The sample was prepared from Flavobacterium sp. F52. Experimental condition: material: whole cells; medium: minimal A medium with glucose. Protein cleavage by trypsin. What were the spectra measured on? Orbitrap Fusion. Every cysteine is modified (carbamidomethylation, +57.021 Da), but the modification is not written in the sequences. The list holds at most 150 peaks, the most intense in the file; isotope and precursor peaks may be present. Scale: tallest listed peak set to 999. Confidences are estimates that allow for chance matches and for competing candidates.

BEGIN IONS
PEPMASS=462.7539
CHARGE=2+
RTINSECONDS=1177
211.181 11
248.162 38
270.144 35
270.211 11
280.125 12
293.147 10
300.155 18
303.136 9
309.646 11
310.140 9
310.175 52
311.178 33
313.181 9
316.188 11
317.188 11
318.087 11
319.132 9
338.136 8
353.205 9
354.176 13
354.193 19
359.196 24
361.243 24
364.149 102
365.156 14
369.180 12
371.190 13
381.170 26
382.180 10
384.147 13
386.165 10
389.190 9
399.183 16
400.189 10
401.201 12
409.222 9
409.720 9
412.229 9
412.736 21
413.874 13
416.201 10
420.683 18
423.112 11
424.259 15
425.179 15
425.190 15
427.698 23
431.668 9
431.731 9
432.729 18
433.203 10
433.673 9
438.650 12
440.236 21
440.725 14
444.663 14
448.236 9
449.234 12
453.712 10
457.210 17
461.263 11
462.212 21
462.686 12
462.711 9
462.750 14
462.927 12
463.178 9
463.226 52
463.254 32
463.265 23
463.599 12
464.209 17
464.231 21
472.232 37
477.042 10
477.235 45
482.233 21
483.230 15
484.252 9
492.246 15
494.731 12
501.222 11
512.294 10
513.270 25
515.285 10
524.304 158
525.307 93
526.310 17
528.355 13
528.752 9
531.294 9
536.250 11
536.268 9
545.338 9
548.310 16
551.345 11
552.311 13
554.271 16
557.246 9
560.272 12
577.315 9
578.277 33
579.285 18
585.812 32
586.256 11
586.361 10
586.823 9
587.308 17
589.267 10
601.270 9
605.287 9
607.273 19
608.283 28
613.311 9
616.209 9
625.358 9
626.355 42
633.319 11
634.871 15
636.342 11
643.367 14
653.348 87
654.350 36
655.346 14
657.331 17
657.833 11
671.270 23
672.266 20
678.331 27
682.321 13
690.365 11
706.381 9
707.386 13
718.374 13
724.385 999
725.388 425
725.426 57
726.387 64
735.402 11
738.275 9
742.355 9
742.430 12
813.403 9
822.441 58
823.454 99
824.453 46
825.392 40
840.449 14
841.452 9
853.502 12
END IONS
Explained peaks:
m/z 248.162: y2
m/z 361.243: y3
m/z 524.304: y4
m/z 653.348: y5
m/z 724.385: y6
m/z 823.454: y7
m/z 412.229: y7++
m/z 401.201: b4
m/z 706.381: y6-H2O
m/z 300.155: int(VAE)
m/z 364.149: int(AEY)
m/z 477.235: int(AEYI)
m/z 365.156: int(AEY) iso1
m/z 525.307: y4 iso1
m/z 526.310: y4 iso2
m/z 654.350: y5 iso1
m/z 725.388: y6 iso1
m/z 726.387: y6 iso2
m/z 824.453: y7 iso1
Top candidate: TVAEYITK (confidence 99%)
Elemental formula: C42H69N9O14 | Monoisotopic mass: 923.4964 Da | Precursor error: -3.4 ppm | Explained intensity: 53% | Cleavages seen: 6 of 7 | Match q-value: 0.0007 | From protein: Acetyl-coenzyme A carboxylase carboxyl transferase subunit alpha (accA, A0ABY0M121) | Residues: 281-288 | Precursor neutral mass: 923.493 Da | Order not fixed by the main ion series: T7-K8